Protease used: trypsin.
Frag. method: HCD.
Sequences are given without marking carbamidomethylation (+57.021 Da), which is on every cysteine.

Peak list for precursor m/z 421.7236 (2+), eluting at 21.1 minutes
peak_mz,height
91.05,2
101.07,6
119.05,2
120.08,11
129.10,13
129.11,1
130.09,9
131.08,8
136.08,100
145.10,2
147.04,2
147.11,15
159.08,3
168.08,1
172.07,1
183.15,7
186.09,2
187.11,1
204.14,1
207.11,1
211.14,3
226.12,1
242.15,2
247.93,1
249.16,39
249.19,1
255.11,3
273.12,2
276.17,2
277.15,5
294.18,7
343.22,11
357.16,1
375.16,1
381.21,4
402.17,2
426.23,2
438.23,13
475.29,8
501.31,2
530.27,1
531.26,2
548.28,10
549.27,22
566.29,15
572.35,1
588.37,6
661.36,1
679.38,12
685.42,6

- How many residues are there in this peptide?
  7 residues long.

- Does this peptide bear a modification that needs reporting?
  Modifications to report: none.

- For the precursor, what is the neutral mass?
  Take the m/z, subtract 1.00728, multiply what remains by 2, and you get 841.433 Da.

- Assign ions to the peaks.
  y1 147.11
y2 294.18
y3 381.21
y4 438.23
y5 566.29
y6 679.38
b2 277.15
b5 549.27
y1-18 129.10
y1-17 130.09
y2-18 276.17
y5-18 548.28
y6-18 661.36
b5-18 531.26
a2 249.16
int(QG) 186.09
int(LQ) 242.15
int(QGS-18) 255.11
int(QGS) 273.12
imm(Q) 101.07
imm(F) 120.08
imm(Y) 136.08

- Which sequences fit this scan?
  YLQGSFK (almost certain)